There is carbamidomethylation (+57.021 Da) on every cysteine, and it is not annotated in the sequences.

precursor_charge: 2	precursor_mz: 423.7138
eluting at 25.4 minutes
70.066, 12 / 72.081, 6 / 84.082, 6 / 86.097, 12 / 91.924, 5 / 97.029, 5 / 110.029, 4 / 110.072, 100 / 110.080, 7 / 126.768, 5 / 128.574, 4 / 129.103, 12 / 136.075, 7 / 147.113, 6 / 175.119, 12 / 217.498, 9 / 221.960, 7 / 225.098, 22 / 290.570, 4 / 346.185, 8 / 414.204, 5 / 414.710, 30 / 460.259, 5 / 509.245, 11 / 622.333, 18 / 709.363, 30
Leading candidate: HSLYGNR
Match confidence: almost certain
Next best: none
Modified residues: none; Elemental formula: C36H55N13O11; Precursor mass error: -1.6 ppm; Bonds covered: 5 of 6; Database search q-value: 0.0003; Protein's organism: Segatella baroniae; Measured neutral mass: 845.413 Da; Order taken from the database: G5-N6
Identified fragments: {"110.072": "Imm-H", "709.363": "y6", "414.710": "p-18(2+)", "225.098": "b2", "622.333": "y5", "86.097": "Imm-L/I", "175.119": "y1", "509.245": "y4", "346.185": "y3", "136.075": "Imm-Y"}

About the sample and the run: Sample source (organism): Segatella baroniae B14. Sample conditions: strain: B14; material: cells; medium: M2-B. Peptides were generated by digestion with trypsin. Instrument: Q Exactive HF (fragmentation by HCD).